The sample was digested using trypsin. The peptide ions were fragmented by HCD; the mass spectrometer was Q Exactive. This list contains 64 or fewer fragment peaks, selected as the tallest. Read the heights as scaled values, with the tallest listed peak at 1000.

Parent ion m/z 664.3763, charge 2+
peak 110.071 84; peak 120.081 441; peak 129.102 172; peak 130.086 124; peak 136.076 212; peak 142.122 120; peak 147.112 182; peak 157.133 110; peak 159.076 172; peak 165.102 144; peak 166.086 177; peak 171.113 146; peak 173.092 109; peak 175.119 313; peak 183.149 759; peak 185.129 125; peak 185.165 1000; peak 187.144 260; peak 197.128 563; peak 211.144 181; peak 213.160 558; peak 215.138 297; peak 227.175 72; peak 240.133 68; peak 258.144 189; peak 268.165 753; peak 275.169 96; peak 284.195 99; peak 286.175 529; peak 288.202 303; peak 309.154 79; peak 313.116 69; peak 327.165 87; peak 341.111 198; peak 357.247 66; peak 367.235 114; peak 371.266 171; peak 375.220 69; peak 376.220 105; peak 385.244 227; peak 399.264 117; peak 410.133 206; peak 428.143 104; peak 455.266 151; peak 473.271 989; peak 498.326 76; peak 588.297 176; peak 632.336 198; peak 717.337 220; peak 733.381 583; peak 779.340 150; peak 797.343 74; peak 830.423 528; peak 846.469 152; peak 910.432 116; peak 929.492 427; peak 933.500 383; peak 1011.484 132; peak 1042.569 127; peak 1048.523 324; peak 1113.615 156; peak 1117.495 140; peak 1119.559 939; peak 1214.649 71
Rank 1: ITALVIEDPTQK
Reliability: confident, 99%
Elemental formula: C59H102N14O20
Monoisotopic mass: 1326.7395 Da
Matched intensity: 43%
Fragment ions:
147.11	y1
275.17	y2
376.22	y3
473.27	y4
588.30	y5
717.34	y6
830.42	y7
929.49	y8
1042.57	y9
1113.62	y10
1214.65	y11
215.14	b2
286.18	b3
399.26	b4
498.33	b5
129.10	y1-H2O
130.09	y1-NH3
258.14	y2-NH3
455.27	y4-H2O
197.13	b2-H2O
268.17	b3-H2O
187.14	a2
371.27	a4
284.20	int(ALV)
309.15	int(PTQ-H2O)
327.17	int(PTQ)
385.24	int(TALV)